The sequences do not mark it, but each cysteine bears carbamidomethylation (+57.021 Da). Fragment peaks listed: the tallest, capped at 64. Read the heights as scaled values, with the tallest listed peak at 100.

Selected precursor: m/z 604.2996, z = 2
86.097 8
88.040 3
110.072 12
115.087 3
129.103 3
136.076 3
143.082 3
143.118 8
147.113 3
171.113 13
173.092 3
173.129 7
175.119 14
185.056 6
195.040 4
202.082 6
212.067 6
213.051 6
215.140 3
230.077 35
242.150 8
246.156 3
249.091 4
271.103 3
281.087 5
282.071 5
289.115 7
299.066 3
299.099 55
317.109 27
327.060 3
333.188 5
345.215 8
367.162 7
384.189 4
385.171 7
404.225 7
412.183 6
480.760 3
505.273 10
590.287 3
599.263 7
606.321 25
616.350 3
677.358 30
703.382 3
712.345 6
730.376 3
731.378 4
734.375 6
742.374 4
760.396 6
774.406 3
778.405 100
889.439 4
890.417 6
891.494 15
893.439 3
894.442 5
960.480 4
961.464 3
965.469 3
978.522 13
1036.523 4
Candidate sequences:
* DNSITATTASAR (confident)
Mods: none
Formula: C47H82N16O21
Calculated mass: 1206.5840 Da
Precursor error: +0.5 ppm
Intensity explained: 67%
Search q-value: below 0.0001
Neutral mass: 1206.585 Da
Order taken from the database: D1-N2
What each peak is:
86.097 8 immonium L/I
88.040 3 a1+
110.072 12 none
115.087 3 none
129.103 3 none
136.076 3 none
143.082 3 none
143.118 8 none
147.113 3 none
171.113 13 none
173.092 3 internal TA
173.129 7 none
175.119 14 y1+
185.056 6 none
195.040 4 none
202.082 6 a2+
212.067 6 b2-H2O+
213.051 6 b2-NH3+
215.140 3 internal IT
230.077 35 b2+
242.150 8 none
246.156 3 y2+
249.091 4 none
271.103 3 none
281.087 5 none
282.071 5 none
289.115 7 a3+
299.066 3 none
299.099 55 b3-H2O+
317.109 27 b3+
327.060 3 none
333.188 5 y3+
345.215 8 none
367.162 7 none
384.189 4 none
385.171 7 none
404.225 7 y4+
412.183 6 b4-H2O+
480.760 3 y10-H2O++
505.273 10 y5+
590.287 3 none
599.263 7 none
606.321 25 y6+
616.350 3 none
677.358 30 y7+
703.382 3 none
712.345 6 none
730.376 3 none
731.378 4 none
734.375 6 none
742.374 4 none
760.396 6 y8-H2O+
774.406 3 none
778.405 100 y8+
889.439 4 none
890.417 6 none
891.494 15 y9+
893.439 3 none
894.442 5 none
960.480 4 none
961.464 3 none
965.469 3 none
978.522 13 y10+
1036.523 4 none
Another precursor seems to contribute: VAAAYDAAGAPTK/2 at m/z 603.31, with y1+ 147.113, b2+ 171.113, b3+ 242.150, y3+ 345.215, y8+ 730.376, y9+ 893.439

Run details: Species sampled: Frankia alni ACN14a. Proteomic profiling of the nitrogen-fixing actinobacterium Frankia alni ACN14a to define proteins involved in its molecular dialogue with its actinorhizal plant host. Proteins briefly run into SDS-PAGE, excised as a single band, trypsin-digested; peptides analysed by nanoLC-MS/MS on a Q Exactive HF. Sample conditions: strain: ACN14a. Proteolysis: trypsin.